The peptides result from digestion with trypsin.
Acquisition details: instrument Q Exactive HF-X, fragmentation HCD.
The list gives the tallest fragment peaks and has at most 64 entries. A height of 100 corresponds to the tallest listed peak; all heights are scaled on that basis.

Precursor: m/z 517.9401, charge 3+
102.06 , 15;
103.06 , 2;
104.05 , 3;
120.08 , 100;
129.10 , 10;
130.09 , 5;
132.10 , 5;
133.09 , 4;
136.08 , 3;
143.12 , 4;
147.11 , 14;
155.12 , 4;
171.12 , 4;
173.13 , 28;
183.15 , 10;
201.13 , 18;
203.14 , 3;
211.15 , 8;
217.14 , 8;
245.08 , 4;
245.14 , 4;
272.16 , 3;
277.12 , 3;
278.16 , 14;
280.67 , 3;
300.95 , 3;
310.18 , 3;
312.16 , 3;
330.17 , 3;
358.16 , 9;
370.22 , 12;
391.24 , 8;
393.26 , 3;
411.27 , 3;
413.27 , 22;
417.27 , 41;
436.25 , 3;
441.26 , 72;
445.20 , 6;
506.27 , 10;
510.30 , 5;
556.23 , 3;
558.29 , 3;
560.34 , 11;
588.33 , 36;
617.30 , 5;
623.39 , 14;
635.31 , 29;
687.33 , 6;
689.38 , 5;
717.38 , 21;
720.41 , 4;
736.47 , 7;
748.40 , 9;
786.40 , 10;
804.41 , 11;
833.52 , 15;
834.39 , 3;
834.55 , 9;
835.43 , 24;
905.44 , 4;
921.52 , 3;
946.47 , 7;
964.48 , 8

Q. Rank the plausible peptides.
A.
#1 RVNAFESIEDIMK	high, 99%

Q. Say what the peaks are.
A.
- immonium E, 102.06
- immonium M, 104.05
- immonium F, 120.08
- y(1)-H2O, 129.10
- y(1)-NH3, 130.09
- y(1), 147.11
- int IM-CO, 217.14
- int ED, 245.08
- int IM, 245.14
- int FE, 277.12
- y(2), 278.16
- int ESI-H2O, 312.16
- int ESI, 330.17
- int IED, 358.16
- b(3), 370.22
- y(3), 391.24
- a(4), 413.27
- b(4), 441.26
- int SIED, 445.20
- y(4), 506.27
- a(5), 560.34
- b(5), 588.33
- y(5)-H2O, 617.30
- y(5), 635.31
- a(6), 689.38
- b(6), 717.38
- y(6), 748.40
- b(7)-H2O, 786.40
- b(7), 804.41
- y(7), 835.43
- y(8)-H2O, 946.47
- y(8), 964.48
Likely interfering peptide: LSPLLSIYK [z=2] - b(2) 201.13, y(2) 310.18, b(4) 411.27, y(4) 510.30, y(5) 623.39, y(6) 736.47, y(7) 833.52